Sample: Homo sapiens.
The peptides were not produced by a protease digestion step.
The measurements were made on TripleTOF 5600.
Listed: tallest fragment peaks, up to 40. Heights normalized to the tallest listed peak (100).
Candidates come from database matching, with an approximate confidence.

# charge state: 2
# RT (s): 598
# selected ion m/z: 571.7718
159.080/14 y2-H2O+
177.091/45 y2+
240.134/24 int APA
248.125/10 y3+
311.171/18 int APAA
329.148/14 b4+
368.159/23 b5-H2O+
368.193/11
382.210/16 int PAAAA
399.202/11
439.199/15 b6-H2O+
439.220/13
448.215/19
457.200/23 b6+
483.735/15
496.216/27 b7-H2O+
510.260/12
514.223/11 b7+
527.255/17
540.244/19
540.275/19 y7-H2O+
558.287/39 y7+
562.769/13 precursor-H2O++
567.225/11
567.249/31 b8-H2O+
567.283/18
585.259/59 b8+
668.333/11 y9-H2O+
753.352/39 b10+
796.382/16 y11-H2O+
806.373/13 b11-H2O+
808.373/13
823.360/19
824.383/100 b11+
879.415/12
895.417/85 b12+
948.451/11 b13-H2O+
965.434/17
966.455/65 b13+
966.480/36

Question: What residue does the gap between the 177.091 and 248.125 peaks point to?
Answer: Gap: 71.034 | Match: alanine (A) | Residue mass: 71.037

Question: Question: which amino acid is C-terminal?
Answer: Alanine, i.e. A.

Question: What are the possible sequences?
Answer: AGAEGAGAPAAAASA
Estimated confidence: confident